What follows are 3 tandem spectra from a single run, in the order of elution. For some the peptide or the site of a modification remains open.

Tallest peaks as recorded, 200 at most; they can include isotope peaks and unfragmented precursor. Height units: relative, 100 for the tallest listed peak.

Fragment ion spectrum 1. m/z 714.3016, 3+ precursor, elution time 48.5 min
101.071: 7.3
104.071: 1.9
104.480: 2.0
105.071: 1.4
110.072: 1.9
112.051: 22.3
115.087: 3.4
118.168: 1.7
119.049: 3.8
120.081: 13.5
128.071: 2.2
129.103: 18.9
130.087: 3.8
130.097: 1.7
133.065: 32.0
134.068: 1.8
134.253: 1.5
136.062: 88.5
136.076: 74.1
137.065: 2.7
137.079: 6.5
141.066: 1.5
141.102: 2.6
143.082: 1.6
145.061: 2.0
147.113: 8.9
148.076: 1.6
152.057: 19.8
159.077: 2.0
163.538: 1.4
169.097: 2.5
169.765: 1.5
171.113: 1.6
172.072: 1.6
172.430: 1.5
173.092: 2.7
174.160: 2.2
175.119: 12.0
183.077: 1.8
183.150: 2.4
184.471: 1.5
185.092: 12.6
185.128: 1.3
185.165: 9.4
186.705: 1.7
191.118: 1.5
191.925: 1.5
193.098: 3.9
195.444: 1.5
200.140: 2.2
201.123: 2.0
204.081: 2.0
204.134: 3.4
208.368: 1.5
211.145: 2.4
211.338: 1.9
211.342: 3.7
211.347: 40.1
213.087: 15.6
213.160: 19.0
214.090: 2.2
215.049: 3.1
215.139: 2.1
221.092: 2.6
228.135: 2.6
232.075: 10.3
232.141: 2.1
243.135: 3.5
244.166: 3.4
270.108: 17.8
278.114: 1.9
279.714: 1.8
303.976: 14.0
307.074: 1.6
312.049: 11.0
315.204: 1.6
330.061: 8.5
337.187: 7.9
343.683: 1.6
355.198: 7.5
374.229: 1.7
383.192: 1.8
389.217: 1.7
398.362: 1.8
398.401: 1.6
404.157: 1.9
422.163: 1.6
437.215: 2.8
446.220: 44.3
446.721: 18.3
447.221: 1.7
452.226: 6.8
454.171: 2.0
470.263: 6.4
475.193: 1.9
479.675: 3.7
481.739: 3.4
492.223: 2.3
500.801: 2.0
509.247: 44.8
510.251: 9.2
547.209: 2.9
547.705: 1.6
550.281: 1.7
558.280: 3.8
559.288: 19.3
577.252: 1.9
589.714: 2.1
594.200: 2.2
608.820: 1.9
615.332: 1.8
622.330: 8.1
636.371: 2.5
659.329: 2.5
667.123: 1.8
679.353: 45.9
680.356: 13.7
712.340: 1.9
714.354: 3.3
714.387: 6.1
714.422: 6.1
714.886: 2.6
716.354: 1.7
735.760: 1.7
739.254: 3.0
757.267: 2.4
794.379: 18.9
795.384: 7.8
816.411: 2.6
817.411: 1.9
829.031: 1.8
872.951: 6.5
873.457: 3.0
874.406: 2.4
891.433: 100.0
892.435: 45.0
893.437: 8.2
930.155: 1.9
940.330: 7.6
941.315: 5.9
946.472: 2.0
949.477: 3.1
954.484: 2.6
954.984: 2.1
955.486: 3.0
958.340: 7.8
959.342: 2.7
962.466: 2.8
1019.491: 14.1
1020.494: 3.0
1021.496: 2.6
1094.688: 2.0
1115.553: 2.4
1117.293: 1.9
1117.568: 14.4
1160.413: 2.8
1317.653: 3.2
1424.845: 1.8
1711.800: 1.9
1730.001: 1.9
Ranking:
1. M[Oxidation]GMGNSYSGGYGAPDGLGGYGR picked at isotope +1 (60%)
2. MGM[Oxidation]GNSYSGGYGAPDGLGGYGR picked at isotope +1 (40%)
Too few site-determining ions to place the modification firmly.
Peak assignments (top candidate): 891.433: y9, 136.076: Y immonium, 679.353: y7, 892.435: y9 isotope, 509.247: y5, 446.220: y9 2+, 794.379: y8, 446.721: y9 2+ isotope, 270.108: internal-PDG, 213.087: internal-PD, 1019.491: y11, 680.356: y7 isotope, 185.092: internal-PD-CO, 175.119: y1, 510.251: y5 isotope, 893.437: y9 2nd isotope, 622.330: y6, 795.384: y8 isotope, 958.340: b10, 940.330: b10-H2O, 452.226: y4, 137.079: Y immonium isotope, 941.315: b10-NH3, 193.098: internal-GY-CO, 481.739: y10 2+, 739.254: b7-H2O, 1020.494: y11 isotope, 437.215: y9-H2O 2+, 962.466: y10, 1160.413: b12-H2O, 959.342: b10 isotope, 228.135: internal-GLG, 1021.496: y11 2nd isotope, 141.102: internal-AP-CO, 221.092: internal-GY, 169.097: internal-AP, 874.406: y9-NH3, 757.267: b7, 492.223: y5-NH3, 214.090: internal-PD isotope, 594.200: b6, 232.141: y2, 145.061: internal-SG, 278.114: internal-GGY, 383.192: internal-PDGL, 447.221: y9 2+ 2nd isotope, 171.113: internal-GL, 172.072: internal-GN, 141.066: b2-CH4SO

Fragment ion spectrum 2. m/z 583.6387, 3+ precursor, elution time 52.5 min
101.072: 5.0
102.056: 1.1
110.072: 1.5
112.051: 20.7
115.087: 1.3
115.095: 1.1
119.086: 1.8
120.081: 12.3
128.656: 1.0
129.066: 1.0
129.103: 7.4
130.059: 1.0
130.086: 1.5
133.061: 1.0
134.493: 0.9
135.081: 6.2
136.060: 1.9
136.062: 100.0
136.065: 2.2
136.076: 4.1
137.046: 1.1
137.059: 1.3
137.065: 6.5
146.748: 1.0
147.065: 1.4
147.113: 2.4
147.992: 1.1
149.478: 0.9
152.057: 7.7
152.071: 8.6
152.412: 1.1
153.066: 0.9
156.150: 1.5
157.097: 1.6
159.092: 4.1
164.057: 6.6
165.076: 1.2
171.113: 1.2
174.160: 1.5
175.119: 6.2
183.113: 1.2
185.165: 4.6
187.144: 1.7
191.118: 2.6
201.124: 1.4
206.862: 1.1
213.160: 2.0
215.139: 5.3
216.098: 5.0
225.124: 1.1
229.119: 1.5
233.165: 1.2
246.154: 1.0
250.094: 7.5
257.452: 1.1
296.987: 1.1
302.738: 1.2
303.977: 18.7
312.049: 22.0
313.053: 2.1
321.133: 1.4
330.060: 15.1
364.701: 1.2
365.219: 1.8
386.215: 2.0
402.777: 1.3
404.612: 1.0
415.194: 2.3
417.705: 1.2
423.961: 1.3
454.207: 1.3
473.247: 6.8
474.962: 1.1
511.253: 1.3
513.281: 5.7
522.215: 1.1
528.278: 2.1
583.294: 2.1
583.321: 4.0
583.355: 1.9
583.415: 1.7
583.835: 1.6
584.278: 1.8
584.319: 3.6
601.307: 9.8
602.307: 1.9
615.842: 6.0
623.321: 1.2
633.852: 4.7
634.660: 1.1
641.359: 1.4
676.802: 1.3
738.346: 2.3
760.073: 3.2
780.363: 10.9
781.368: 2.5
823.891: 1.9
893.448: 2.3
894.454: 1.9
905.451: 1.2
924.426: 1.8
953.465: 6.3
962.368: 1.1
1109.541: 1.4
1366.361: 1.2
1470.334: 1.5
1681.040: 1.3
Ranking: no confident match

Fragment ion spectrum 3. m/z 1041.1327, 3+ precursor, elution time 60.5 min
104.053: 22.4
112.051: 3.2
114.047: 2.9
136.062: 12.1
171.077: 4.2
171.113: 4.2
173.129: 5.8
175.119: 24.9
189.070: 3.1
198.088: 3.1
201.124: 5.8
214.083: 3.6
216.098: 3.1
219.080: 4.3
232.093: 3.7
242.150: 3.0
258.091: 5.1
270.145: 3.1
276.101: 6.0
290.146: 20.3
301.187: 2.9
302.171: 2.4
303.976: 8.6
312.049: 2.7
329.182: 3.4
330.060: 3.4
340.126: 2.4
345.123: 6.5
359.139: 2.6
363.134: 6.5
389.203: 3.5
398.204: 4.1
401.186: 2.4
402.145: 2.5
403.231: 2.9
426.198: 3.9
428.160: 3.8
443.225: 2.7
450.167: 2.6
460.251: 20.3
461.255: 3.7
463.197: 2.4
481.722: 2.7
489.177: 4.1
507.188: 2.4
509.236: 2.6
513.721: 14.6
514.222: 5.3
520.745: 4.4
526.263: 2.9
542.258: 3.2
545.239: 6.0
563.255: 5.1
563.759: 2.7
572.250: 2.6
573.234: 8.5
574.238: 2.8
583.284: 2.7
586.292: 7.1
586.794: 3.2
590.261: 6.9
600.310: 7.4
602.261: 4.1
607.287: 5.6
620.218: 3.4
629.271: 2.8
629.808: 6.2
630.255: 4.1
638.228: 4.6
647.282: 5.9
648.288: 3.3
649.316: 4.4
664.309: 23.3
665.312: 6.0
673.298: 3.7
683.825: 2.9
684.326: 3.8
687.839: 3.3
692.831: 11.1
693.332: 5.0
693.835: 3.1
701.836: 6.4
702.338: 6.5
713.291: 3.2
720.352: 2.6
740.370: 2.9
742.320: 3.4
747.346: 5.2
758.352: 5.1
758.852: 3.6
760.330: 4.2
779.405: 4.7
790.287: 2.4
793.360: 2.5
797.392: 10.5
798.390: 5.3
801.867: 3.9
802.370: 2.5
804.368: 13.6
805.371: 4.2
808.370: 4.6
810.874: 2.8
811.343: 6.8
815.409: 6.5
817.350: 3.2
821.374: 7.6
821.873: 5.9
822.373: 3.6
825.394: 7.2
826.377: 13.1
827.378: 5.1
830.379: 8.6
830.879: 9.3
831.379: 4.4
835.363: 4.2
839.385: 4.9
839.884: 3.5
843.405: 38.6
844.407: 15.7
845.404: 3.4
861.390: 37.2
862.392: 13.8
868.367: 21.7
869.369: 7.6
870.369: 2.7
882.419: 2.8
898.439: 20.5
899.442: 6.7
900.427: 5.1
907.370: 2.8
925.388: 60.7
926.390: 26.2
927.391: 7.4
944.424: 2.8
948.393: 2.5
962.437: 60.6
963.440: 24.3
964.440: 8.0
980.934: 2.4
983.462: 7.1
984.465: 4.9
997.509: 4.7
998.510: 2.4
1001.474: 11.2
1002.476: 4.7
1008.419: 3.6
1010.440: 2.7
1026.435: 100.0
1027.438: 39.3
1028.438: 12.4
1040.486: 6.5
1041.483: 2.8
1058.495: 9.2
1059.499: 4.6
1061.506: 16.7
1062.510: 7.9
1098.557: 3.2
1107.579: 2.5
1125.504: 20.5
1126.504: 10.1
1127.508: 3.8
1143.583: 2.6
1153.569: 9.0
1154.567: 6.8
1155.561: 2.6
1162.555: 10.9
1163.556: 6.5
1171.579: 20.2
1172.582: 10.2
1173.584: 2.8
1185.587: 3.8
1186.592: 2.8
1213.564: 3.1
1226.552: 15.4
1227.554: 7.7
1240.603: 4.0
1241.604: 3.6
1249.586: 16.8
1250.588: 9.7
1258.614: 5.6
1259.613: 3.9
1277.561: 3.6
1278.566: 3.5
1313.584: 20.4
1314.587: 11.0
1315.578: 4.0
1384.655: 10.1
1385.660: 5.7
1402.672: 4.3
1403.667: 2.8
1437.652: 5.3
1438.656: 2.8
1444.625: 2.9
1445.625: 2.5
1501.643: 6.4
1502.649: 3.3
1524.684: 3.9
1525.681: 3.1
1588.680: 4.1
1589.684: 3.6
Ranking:
1. IGASNM[Oxidation]GPVGTGISGSMSGMSTVTGGMGM[Dioxidation]GLDR (50%)
2. IGASNM[Oxidation]GPVGTGISGSMSGMSTVTGGM[Dioxidation]GMGLDR (40%)
Too few site-determining ions to place the modification firmly.
Peak assignments (top candidate): 1026.435: y10, 925.388: y9, 1027.438: y10 isotope, 843.405: b9, 926.390: y9 isotope, 175.119: y1, 104.053: M immonium, 868.367: y8, 1125.504: y11, 1313.584: y13, 290.146: y2, 460.251: y4, 1171.579: b13, 844.407: b9 isotope, 1226.552: y12, 513.721: y10 2+, 826.377: b9-NH3, 1028.438: y10 2nd isotope, 1001.474: b11, 1314.587: y13 isotope, 1172.582: b13 isotope, 1126.504: y11 isotope, 1384.655: b16-H2O, 1058.495: b12, 1153.569: b13-H2O, 573.234: b6-NH3, 1227.554: y12 isotope, 869.369: y8 isotope, 927.391: y9 2nd isotope, 825.394: b9-H2O, 983.462: b11-H2O, 590.261: b6, 811.343: y7, 1154.567: b13-H2O isotope, 815.409: a9, 363.134: internal-SGSM, 1501.643: y15, 276.101: internal-GSM, 647.282: b7, 201.124: internal-IS, 173.129: internal-IS-CO, 1385.660: b16-H2O isotope, 1258.614: b14, 514.222: y10 2+ isotope, 827.378: b9-NH3 isotope, 258.091: internal-GSM-H2O, 900.427: b10, 563.255: y11 2+, 984.465: b11-H2O isotope, 779.405: b9-CH4SO, 1002.476: b11 isotope, 1059.499: b12 isotope, 219.080: internal-SM, 1402.672: b16, 171.113: b2, 630.255: b7-NH3, 1588.680: y16, 1240.603: b14-H2O, 426.198: b5-NH3, 1259.613: b14 isotope, 1127.508: y11 2nd isotope, 232.093: internal-SGS, 461.255: y4 isotope, 1008.419: y10-H2O, 1589.684: y16 isotope, 214.083: internal-SGS-H2O, 1241.604: b14-H2O isotope, 389.203: internal-STVT, 329.182: b4, 845.404: b9 2nd isotope, 742.320: y15-H2O 2+, 648.288: b7 isotope, 1502.649: y15 isotope, 198.088: internal-GAS-H2O, 216.098: internal-GAS, 189.070: internal-GM, 242.150: b3, 526.263: b6-CH4SO, 1444.625: y14, 403.231: y3, 301.187: a4, 1403.667: b16 isotope, 574.238: b6-NH3 isotope, 882.419: b10-H2O, 1173.584: b13 2nd isotope, 907.370: y9-H2O, 629.271: b7-H2O, 443.225: b5, 583.284: b7-CH4SO, 563.759: y11 2+ isotope, 870.369: y8 2nd isotope, 1155.561: b13-H2O 2nd isotope, 572.250: b6-H2O, 1143.583: a13, 1107.579: b13-CH4SO, 1445.625: y14 isotope, 302.171: internal-TVT, 463.197: y9 2+, 401.186: internal-M[Oxidation]GPV

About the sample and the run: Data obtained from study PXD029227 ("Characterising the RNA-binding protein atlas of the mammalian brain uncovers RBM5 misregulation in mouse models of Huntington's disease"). Taxon: Mus musculus. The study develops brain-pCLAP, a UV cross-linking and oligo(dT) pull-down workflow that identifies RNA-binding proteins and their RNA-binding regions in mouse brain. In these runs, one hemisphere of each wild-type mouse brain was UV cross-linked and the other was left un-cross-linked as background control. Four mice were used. Conditions of this sample: material: brain hemisphere dissociated cells; genotype: wild type (R6/2 littermate); treatment: UV cross-linked (254 nm); extract: oligo(dT) pull-down of RNA-bound peptides; method: Q Exactive HF, C18 nanoLC, DDA. The digesting enzyme was trypsin. The fragmentation method was HCD.